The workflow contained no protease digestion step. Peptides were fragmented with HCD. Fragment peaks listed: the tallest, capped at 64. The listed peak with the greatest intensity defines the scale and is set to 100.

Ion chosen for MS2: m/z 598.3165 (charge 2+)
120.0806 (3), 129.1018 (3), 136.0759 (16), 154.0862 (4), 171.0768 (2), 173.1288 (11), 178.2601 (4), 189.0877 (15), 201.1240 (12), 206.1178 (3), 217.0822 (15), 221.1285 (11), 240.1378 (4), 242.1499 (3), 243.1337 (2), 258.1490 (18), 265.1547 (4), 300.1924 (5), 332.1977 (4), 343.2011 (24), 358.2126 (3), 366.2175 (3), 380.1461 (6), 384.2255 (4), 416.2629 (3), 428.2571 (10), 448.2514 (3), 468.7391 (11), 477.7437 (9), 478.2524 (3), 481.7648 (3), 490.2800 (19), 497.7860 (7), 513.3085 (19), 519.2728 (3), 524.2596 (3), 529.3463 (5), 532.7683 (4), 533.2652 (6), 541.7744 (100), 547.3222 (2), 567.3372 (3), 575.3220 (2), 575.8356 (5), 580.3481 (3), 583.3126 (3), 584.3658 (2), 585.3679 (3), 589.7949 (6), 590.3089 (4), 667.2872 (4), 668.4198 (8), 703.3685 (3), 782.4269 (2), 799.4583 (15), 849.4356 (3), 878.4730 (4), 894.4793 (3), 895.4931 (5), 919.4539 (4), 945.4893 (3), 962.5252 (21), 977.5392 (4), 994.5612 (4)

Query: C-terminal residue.
Leucine or isoleucine, written L/I.

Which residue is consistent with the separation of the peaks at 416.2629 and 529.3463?
Peak-to-peak difference 113.0834; matches leucine or isoleucine (L/I), residue mass 113.0841.

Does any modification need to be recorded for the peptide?
No, nothing to report.

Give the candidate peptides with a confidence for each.
SEYMRLRQL
Estimated confidence: 99%

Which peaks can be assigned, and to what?
y3 416.2629 | y4 529.3463 | y7 2+ 490.2800 | b2 217.0822 | b3 380.1461 | b5 667.2872 | b7 2+ 468.7391 | b8 2+ 532.7683 | y2-H2O 242.1499 | y2-NH3 243.1337 | y5-NH3 668.4198 | y6-NH3 799.4583 | y7-NH3 962.5252 | y7-NH3 2+ 481.7648 | b7-NH3 919.4539 | b8-NH3 2+ 524.2596 | a2 189.0877 | imm(Y) 136.0759